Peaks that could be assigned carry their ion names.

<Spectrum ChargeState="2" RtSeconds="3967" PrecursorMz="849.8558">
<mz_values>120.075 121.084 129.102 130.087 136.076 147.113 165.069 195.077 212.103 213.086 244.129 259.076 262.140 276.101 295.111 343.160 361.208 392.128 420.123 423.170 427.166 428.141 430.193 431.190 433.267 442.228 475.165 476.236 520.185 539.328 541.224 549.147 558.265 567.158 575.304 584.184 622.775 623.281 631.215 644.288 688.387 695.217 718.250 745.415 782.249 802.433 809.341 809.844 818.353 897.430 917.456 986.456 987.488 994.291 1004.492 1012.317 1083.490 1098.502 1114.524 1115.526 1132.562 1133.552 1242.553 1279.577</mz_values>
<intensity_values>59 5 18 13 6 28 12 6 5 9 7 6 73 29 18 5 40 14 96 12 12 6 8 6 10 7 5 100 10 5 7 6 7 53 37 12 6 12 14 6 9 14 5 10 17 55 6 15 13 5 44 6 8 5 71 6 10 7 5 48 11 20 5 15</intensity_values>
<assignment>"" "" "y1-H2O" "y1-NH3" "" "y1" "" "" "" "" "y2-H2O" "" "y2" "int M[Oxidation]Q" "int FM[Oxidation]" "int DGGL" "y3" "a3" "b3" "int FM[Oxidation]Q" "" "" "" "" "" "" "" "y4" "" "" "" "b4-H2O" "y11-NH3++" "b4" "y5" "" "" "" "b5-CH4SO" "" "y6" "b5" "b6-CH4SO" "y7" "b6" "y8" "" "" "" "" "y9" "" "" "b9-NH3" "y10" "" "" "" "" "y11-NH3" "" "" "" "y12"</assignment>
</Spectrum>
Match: C[Pyro-carbamidomethyl]EFM[Oxidation]QSDGGLVDVDK (70%)
Measured neutral mass: 1697.697 Da

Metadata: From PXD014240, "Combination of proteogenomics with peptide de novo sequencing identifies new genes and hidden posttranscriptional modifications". This sample is of Sordaria macrospora origin. Experimental condition: strain: R19027 (wild type); genotype: wild type; genome: PRJNA391581; material: mycelium; time: 7 days; medium: BMM liquid medium; method: trypsin digestion, pH 8. The proteins had been digested by trypsin.